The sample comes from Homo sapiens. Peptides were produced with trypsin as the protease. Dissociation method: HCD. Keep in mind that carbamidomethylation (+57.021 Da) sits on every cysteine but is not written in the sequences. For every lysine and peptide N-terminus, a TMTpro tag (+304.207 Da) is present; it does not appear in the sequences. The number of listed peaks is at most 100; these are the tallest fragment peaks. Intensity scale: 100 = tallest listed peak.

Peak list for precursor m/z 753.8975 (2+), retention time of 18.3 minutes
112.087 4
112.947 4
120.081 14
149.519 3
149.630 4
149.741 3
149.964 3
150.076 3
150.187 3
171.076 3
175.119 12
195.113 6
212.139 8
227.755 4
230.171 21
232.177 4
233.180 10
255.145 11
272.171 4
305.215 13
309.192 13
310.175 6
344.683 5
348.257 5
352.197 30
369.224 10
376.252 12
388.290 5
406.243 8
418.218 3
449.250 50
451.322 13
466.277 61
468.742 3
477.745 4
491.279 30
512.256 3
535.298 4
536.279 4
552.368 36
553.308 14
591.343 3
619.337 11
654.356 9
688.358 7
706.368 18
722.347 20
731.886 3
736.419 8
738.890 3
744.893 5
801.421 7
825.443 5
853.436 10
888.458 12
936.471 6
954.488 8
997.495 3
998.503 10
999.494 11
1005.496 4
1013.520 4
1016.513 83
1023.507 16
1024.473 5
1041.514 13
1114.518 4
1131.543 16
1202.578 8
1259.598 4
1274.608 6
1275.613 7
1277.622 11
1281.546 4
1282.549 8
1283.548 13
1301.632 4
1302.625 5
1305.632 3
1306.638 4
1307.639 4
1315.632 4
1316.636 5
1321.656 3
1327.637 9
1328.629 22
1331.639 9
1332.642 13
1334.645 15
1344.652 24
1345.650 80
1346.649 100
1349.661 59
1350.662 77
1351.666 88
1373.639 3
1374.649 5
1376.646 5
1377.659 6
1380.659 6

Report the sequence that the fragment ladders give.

The 2+ precursor at m/z 753.8975 corresponds to a neutral mass of 1505.780 Da.

Starting from water plus a proton (19.018), the y series reads from the C-terminus:
y1 175.119: +156.101 = R
y2 272.171: +97.052 = P
y3 369.224: +97.053 = P
y4 466.277: +97.053 = P
y5 553.308: +87.031 = S
y6 654.356: +101.048 = T
y7 801.421: +147.065 = F
y8 888.458: +87.037 = S
y9 1016.513: +128.055 = Q
y10 1131.543: +115.030 = D
MH+ minus the last y ion: 375.24 = A with the terminal +304.21

b fragments, read from the N-terminus, starting with one proton (1.007):
b1 376.252: +375.245 = A with the terminal +304.21
b2 491.279: +115.027 = D
b3 619.337: +128.058 = Q
b4 706.368: +87.031 = S
b5 853.436: +147.068 = F
b6 954.488: +101.052 = T
b7 1041.514: +87.026 = S

ADQSFTSPPPR, calculated mass 1505.780 Da, is the peptide that was matched.

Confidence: 99%
Labelled peaks: {"175.119": "y1", "272.171": "y2", "369.224": "y3", "466.277": "y4", "553.308": "y5", "654.356": "y6", "801.421": "y7", "888.458": "y8", "1016.513": "y9", "1131.543": "y10", "376.252": "b1", "491.279": "b2", "619.337": "b3", "706.368": "b4", "853.436": "b5", "954.488": "b6", "1041.514": "b7", "255.145": "y2-NH3", "352.197": "y3-NH3", "449.250": "y4-NH3", "535.298": "y5-H2O", "536.279": "y5-NH3", "998.503": "y9-H2O", "999.494": "y9-NH3", "1114.518": "y10-NH3", "688.358": "b4-H2O", "936.471": "b6-H2O", "1023.507": "b7-H2O", "348.257": "a1", "591.343": "a3", "825.443": "a5", "1013.520": "a7", "744.893": "p-H2O^2", "112.087": "imm R-NH3", "120.081": "imm F", "305.215": "tag ion"}